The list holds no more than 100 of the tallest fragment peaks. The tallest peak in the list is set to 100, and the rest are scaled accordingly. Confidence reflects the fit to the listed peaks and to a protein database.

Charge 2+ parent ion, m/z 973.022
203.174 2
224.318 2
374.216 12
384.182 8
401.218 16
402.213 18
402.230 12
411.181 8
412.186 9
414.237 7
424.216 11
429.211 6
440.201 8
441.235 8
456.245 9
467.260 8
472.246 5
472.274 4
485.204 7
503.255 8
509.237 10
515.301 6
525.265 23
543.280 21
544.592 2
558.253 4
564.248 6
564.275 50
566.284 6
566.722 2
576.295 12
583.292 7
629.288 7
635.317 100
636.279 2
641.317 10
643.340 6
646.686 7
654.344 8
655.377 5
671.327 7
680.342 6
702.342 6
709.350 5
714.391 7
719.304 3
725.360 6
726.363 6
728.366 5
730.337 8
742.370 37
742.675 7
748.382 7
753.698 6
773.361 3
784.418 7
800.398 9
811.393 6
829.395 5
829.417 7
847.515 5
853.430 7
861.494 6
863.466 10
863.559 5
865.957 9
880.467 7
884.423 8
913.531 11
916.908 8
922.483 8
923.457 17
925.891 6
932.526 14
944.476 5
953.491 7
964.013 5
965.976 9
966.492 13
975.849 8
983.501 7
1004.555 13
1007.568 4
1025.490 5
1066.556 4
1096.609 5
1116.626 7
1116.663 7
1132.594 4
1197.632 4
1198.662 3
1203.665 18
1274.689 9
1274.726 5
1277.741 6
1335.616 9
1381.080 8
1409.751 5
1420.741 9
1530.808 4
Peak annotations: {"y3 +PER": 401.22, "y4 +Y": 564.28, "y5 +A": 635.32, "y7 +LL": 861.49, "y8 +A": 932.53, "y10 +LA": 1116.63, "y11 +S": 1203.67, "y12 +A": 1274.73, "y16": 1530.81, "y18^2 +AE": 865.96, "y19^2 +I": 922.48, "b5": 472.25, "b6 +A": 543.28, "b8 +GA": 671.33, "b9 +A": 742.37, "b10 +S": 829.40, "b14": 1197.63, "y3-NH3": 384.18, "b6-H2O": 525.27, "b10-H2O": 811.39, "b13-H2O": 1066.56, "a8": 643.34, "precursor-H2O^2": 964.01}
Candidate: TIAEGAGAASLAALLAYPER
Probability correct: 0.99
Monoisotopic mass: 1944.0316 Da
Intensity explained: 40%
Bond coverage: 14 of 19
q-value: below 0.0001
Species: Caulobacter vibrioides
Observed mass: 1944.029 Da
Order not fixed by the main ion series: A3-E4, G7-A8, L11-A12, P18-R20

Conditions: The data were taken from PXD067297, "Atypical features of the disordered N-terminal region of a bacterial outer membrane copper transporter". Source organism: Caulobacter vibrioides NA1000. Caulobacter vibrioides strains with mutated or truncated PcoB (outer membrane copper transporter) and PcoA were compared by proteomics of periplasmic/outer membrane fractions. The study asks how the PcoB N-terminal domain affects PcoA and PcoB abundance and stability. Conditions of this sample: strain: NA1000; medium: PYE. Enzyme: trypsin. Recorded on timsTOF Pro.